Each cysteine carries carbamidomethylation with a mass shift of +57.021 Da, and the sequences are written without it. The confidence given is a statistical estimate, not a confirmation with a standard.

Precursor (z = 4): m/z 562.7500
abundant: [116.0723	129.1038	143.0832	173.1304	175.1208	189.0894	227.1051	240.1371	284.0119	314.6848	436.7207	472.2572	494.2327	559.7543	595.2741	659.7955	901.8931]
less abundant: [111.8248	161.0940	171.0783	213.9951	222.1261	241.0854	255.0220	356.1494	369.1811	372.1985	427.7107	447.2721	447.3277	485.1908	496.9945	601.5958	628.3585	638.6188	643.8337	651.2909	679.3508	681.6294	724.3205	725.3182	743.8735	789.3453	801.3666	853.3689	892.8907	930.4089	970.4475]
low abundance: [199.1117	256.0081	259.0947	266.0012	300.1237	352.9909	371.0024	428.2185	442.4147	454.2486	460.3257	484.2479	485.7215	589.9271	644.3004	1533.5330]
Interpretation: STEKPEEEEAMDEDRPAER
P(correct): 99%
Modifications: none
Calculated monoisotopic mass: 2246.9597 Da
Mass error: +5.0 ppm
Explained intensity: 62%
Source protein: Visual system homeobox 2 (VSX2, P58304)
Location: 333-351
Protein's organism: Homo sapiens
Peak identities: [(436.7207, "y7^2"), (494.2327, "y8^2"), (595.2741, "y10^2"), (314.6848, "y5^2"), (559.7543, "y9^2"), (901.8931, "y15^2"), (175.1208, "y1"), (472.2572, "y4"), (227.1051, "int PE"), (659.7955, "y11^2"), (189.0894, "b2"), (372.1985, "y6^2"), (161.0940, "a2"), (724.3205, "y12^2"), (356.1494, "int PEE"), (171.0783, "b2-H2O"), (427.7107, "y7-H2O^2"), (601.5958, "y15^3"), (628.3585, "y5"), (853.3689, "y14^2"), (485.1908, "int PEEE"), (892.8907, "y15-H2O^2"), (801.3666, "b7"), (241.0854, "int EE-H2O"), (651.2909, "y11-NH3^2"), (930.4089, "b8"), (644.3004, "y16^3"), (259.0947, "int EE"), (484.2479, "int EKPE"), (485.7215, "y8-NH3^2"), (454.2486, "y4-H2O"), (300.1237, "b3-H2O"), (428.2185, "b4-H2O"), (199.1117, "int PE-CO")]

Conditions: Material from Homo sapiens was analysed. The digest was prepared with trypsin. Fragmented by HCD.